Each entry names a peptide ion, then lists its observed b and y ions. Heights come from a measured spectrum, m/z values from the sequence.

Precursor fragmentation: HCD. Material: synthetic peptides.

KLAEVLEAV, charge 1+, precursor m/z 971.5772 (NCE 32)
[854.4982:78] = b8
[783.4611:91] = b7
[659.3610:2] = y6
[654.4185:87] = b6
[541.3344:100] = b5
[442.2660:48] = b4
[431.2500:3] = y4
[318.1660:3] = y3
[313.2234:22] = b3
[242.1863:10] = b2
[189.1234:3] = y2
[118.0863:3] = y1

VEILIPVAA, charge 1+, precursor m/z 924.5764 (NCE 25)
[835.5287:5] = b8
[764.4916:3] = b7
[696.4655:1] = y7
[665.4232:2] = b6
[583.3813:1] = y6
[568.3705:52] = b5
[470.2973:8] = y5
[455.2864:97] = b4
[357.2133:100] = y4
[342.2024:27] = b3
[260.1605:1] = y3
[229.1183:4] = b2
[161.0921:1] = y2

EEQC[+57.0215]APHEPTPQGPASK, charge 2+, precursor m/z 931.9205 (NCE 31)
[1461.6063:7] = b13
[1404.5848:10] = b12
[1316.6593:14] = y13
[1245.6222:100] = y12
[1179.4735:21] = b10
[1148.5695:16] = y11
[1011.5106:24] = y10
[981.3730:44] = b8
[882.4680:90] = y9
[867.3992:8] = y16 2+
[858.8677:2] = b16 2+
[852.3305:17] = b7
[802.8779:15] = y15 2+
[785.4152:4] = y8
[738.8486:12] = y14 2+
[684.3675:72] = y7
[658.8333:7] = y13 2+
[623.3148:25] = y12 2+
[618.2188:12] = b5
[574.7884:7] = y11 2+
[547.1817:11] = b4
[459.2562:41] = y5
[402.2347:18] = y4
[387.1510:8] = b3
[259.0925:2] = b2
[234.1448:18] = y2
[147.1128:2] = y1

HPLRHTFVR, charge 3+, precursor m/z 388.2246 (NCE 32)
[659.3624:11] = y5
[522.3035:6] = y4
[513.3038:100] = y8 2+
[504.3041:9] = b4
[464.7774:7] = y7 2+
[421.2558:4] = y3
[408.2354:5] = y6 2+
[330.1848:4] = y5 2+
[274.1874:3] = y2
[235.1190:5] = b2
[175.1190:37] = y1

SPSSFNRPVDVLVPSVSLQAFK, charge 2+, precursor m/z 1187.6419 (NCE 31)
[1882.0068:5] = b18
[1768.9229:4] = b17
[1681.8907:8] = b16
[1598.9152:3] = y15
[1582.8224:3] = b15
[1495.7904:1] = b14
[1398.7375:100] = b13
[1299.6692:21] = b12
[1287.7671:12] = y12
[1186.5851:9] = b11
[1114.5891:1] = b21 2+
[1095.5995:3] = y20 2+
[1087.5167:39] = b10
[1075.6146:8] = y10
[1052.0835:1] = y19 2+
[1041.0549:5] = b20 2+
[1008.5675:1] = y18 2+
[1005.5364:3] = b19 2+
[976.5462:79] = y9
[972.4897:4] = b9
[941.5071:2] = b18 2+
[884.9650:2] = b17 2+
[879.4935:2] = y8
[878.0118:1] = y16 2+
[873.4213:1] = b8
[841.4490:1] = b16 2+
[792.4614:4] = y7
[791.9149:2] = b15 2+
[776.3686:13] = b7
[748.3988:3] = b14 2+
[699.8724:13] = b13 2+
[693.3930:22] = y6
[650.3383:14] = b12 2+
[620.2675:1] = b6
[606.3610:8] = y5
[593.7962:12] = b11 2+
[493.2769:17] = y4
[365.2183:22] = y3
[294.1812:22] = y2
[185.0921:5] = b2
[147.1128:8] = y1

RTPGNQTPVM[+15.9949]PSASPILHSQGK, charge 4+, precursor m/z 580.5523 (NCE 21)
[1221.6586:3] = y12
[1098.5360:2] = b10
[1037.5739:1] = y10
[951.5007:4] = b9
[879.5047:2] = y8
[833.4351:7] = y16 2+
[782.9113:100] = y15 2+
[755.3795:37] = b7
[734.3848:6] = y14 2+
[720.8486:1] = b14 2+
[688.0177:4] = y20 3+
[684.8506:30] = y13 2+
[669.3679:1] = y6
[654.3318:17] = b6
[611.3329:90] = y12 2+
[598.6453:1] = y17 3+
[562.8066:2] = y11 2+
[556.2838:10] = y5
[555.9592:6] = y16 3+
[549.7717:24] = b10 2+
[526.2732:6] = b5
[522.2766:79] = y15 3+
[519.2905:1] = y10 2+
[483.7720:1] = y9 2+
[476.2540:11] = b9 2+
[456.9029:12] = y13 3+
[440.2560:2] = y8 2+
[426.7198:4] = b8 2+
[419.2249:2] = y4
[412.2303:2] = b4
[407.8911:10] = y12 3+
[378.1934:50] = b7 2+
[335.1876:1] = y6 2+
[327.6695:14] = b6 2+
[263.6403:3] = b5 2+
[258.1561:8] = b2
[204.1343:1] = y2
[147.1128:1] = y1

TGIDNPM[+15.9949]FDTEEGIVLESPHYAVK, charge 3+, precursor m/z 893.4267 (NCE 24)
[1635.7207:4] = b15
[1536.6522:15] = b14
[1441.7686:3] = y13
[1423.5682:29] = b13
[1366.5468:5] = b12
[1312.7260:7] = y12
[1266.5836:7] = b23 2+
[1255.7045:2] = y11
[1237.5042:4] = b11
[1217.0494:2] = b22 2+
[1204.0597:17] = y21 2+
[1181.5309:3] = b21 2+
[1146.5463:14] = y20 2+
[1142.6205:49] = y10
[1108.4615:3] = b10
[1099.9991:2] = b20 2+
[1089.5248:100] = y19 2+
[1043.5520:68] = y9
[1040.9984:6] = y18 2+
[1007.4139:6] = b9
[967.4807:12] = y17 2+
[930.4680:63] = y8
[893.9465:87] = y16 2+
[892.3869:6] = b8
[836.4330:3] = y15 2+
[801.4254:44] = y7
[785.9092:2] = y14 2+
[745.3185:8] = b7
[721.3879:2] = y13 2+
[714.3933:37] = y6
[656.8666:6] = y12 2+
[628.3559:3] = y11 2+
[617.3406:4] = y5
[598.2831:2] = b6
[571.8138:24] = y10 2+
[522.2797:16] = y9 2+
[501.2303:33] = b5
[480.2816:7] = y4
[465.7376:4] = y8 2+
[401.2163:7] = y7 2+
[387.1874:27] = b4
[357.7003:2] = y6 2+
[317.2183:9] = y3
[272.1605:10] = b3
[246.1812:4] = y2
[159.0764:5] = b2
[147.1128:14] = y1

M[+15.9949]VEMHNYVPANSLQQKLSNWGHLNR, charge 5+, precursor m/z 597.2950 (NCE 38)
[1480.7767:8] = y12
[1352.7181:15] = y11
[1224.6597:23] = y10
[1096.5647:51] = y9
[1020.4277:13] = b8
[983.4806:82] = y8
[933.4901:13] = y16 2+
[921.3593:29] = b7
[897.9716:22] = y15 2+
[896.4485:38] = y7
[840.9501:12] = y14 2+
[782.4056:56] = y6
[758.2960:44] = b6
[655.0134:15] = y17 3+
[644.2531:19] = b5
[612.8334:20] = y10 2+
[598.9835:9] = y15 3+
[596.3263:100] = y5
[548.7859:14] = y9 2+
[539.3049:51] = y4
[507.1942:8] = b4
[492.2439:17] = y8 2+
[461.1833:19] = b7 2+
[402.2459:45] = y3
[391.7065:9] = y6 2+
[379.6516:43] = b6 2+
[376.1537:24] = b3
[322.6302:8] = b5 2+
[298.6668:10] = y5 2+
[289.1619:25] = y2
[270.1561:14] = y4 2+
[247.1111:28] = b2
[175.1190:73] = y1

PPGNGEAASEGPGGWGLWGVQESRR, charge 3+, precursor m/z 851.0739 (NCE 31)
[1227.5809:99] = y24 2+
[1187.6279:8] = y10
[1179.0546:78] = y23 2+
[1150.5438:31] = y22 2+
[1093.5223:33] = y21 2+
[1065.0116:19] = y20 2+
[1064.4644:8] = b12
[1017.5225:16] = y8
[1000.4903:98] = y19 2+
[964.9717:61] = y18 2+
[929.4532:67] = y17 2+
[885.9371:21] = y16 2+
[831.4431:13] = y7
[821.4158:100] = y15 2+
[792.9052:28] = y14 2+
[781.3475:7] = b9
[694.3155:12] = b8
[687.3573:17] = y11 2+
[623.2784:7] = b7
[552.2413:19] = b6
[418.2521:15] = y3
[366.1772:10] = b4
[338.1803:8] = y5 2+
[252.1343:10] = b3
[209.6297:15] = y3 2+
[195.1128:4] = b2
[175.1190:48] = y1

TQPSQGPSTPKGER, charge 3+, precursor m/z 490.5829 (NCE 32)
[1143.5753:7] = y11
[1056.5432:6] = y10
[928.4847:37] = y9
[871.4632:22] = y8
[774.4105:5] = y7
[620.8177:100] = y12 2+
[586.3307:18] = y5
[572.2913:34] = y11 2+
[528.7753:10] = y10 2+
[464.7460:18] = y9 2+
[436.2352:6] = y8 2+
[361.1830:7] = y3
[293.6690:5] = y5 2+
[230.1135:41] = b2
[175.1190:6] = y1

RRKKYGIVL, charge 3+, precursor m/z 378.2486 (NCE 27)
[902.5683:1] = b7
[789.4842:1] = b6
[501.3220:87] = b8 2+
[451.7878:100] = b7 2+
[395.2458:10] = b6 2+
[366.7350:1] = b5 2+
[231.1703:7] = y2
[157.1084:1] = b2 2+
[132.1019:28] = y1

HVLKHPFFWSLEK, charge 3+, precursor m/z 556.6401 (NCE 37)
[1053.5404:31] = y8
[956.4876:32] = y7
[809.4192:50] = y6
[662.3508:26] = y5
[640.3404:4] = b10 2+
[596.8243:4] = b9 2+
[527.2739:11] = y8 2+
[478.3136:13] = b4
[476.2715:33] = y4
[430.2505:6] = b7 2+
[389.2395:7] = y3
[350.2187:22] = b3
[276.1554:6] = y2
[237.1346:100] = b2
[147.1128:48] = y1

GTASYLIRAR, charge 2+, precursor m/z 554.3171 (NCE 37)
[949.5578:16] = y8
[933.5153:40] = b9
[878.5207:36] = y7
[862.4781:71] = b8
[791.4886:24] = y6
[628.4253:39] = y5
[525.8063:23] = y9 2+
[515.3412:17] = y4
[475.2825:65] = y8 2+
[467.2613:5] = b9 2+
[439.7640:37] = y7 2+
[402.2572:12] = y3
[396.2480:25] = y6 2+
[317.1456:21] = b4
[314.7163:9] = y5 2+
[246.1561:32] = y2
[230.1135:7] = b3
[175.1190:100] = y1
[159.0764:73] = b2

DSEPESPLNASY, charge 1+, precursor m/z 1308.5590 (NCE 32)
[1040.4531:12] = b10
[977.4575:25] = y9
[969.4160:3] = b9
[855.3730:9] = b8
[751.3621:21] = y7
[742.2890:4] = b7
[664.3301:100] = y6
[645.2362:19] = b6
[567.2773:3] = y5
[558.2042:7] = b5
[454.1932:11] = y4
[429.1616:15] = b4
[340.1503:3] = y3
[332.1089:8] = b3
[269.1132:16] = y2
[203.0663:6] = b2
[182.0812:3] = y1